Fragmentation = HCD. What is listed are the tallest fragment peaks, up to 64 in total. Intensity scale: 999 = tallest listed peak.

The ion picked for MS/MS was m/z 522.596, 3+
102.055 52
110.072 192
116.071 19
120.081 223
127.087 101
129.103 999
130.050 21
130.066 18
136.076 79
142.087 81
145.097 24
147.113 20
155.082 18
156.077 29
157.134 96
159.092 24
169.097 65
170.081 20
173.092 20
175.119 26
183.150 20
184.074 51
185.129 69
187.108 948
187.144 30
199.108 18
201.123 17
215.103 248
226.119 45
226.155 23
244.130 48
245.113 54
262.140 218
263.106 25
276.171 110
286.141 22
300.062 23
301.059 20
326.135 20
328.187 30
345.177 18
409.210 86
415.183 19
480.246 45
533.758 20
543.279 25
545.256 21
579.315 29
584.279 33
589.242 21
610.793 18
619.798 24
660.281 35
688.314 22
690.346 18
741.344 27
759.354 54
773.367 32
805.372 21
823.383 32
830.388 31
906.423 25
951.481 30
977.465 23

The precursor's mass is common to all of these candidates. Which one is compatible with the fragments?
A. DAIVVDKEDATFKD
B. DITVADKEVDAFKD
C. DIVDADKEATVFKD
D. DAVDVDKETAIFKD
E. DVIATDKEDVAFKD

The peptide is DVIATDKEDVAFKD (E). Matches (b and y ions) = 4 for A, 6 for B, 4 for C, 4 for D and 11 for E.

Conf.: very strong
Fragment ions:
  187.11 a2
  215.10 b2
  120.08 immonium F
  262.14 y2
  276.17 int(FK)
  157.13 int(IA-CO)
  409.21 y3
  185.13 int(IA)
  245.11 y2-NH3
  102.06 immonium E
  244.13 y2-H2O
  480.25 y4
  584.28 y10++
  823.38 y7
  328.19 b3
  951.48 y8
  579.32 y5
  145.10 int(AT-CO)
  619.80 y11++
  286.14 int(DVA)
  805.37 y7-H2O
  173.09 int(AT)
  533.76 y9++
  415.18 int(EDVA)
  155.08 int(AT-H2O)
  345.18 int(TDK)
  610.79 y11-H2O++